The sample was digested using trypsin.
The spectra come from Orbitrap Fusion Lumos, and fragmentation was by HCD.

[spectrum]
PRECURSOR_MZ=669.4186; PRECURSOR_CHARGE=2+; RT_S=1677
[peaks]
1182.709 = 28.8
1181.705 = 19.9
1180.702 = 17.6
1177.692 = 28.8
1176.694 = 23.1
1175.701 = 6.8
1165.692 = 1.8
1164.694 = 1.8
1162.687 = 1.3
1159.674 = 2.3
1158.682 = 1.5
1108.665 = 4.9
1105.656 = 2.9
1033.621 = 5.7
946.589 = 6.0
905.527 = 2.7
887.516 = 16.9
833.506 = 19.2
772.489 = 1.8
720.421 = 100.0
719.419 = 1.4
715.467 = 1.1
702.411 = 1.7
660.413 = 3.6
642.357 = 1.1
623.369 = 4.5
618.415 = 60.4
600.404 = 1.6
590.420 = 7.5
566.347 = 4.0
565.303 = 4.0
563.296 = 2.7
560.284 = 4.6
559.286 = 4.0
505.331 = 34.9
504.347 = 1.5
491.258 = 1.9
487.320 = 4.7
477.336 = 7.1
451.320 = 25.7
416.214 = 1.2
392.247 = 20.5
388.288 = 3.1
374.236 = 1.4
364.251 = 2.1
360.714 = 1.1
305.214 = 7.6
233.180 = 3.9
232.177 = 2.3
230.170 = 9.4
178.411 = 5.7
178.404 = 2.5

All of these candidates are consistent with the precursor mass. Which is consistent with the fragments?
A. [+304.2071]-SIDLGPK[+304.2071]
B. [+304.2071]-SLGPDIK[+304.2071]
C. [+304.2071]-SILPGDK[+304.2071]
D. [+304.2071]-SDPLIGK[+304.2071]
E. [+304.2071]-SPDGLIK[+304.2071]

Answer: C

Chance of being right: 99%
Matched peaks:
- 305.214: whole tag
- 360.714: y4++
- 364.251: a1
- 392.247: b1
- 451.320: y1
- 477.336: a2
- 487.320: b2-H2O
- 505.331: b2
- 566.347: y2
- 590.420: a3
- 600.404: b3-H2O
- 618.415: b3
- 623.369: y3
- 660.413: precursor-H2O++
- 702.411: y4-H2O
- 715.467: b4
- 720.421: y4
- 772.489: b5
- 833.506: y5
- 887.516: b6
- 946.589: y6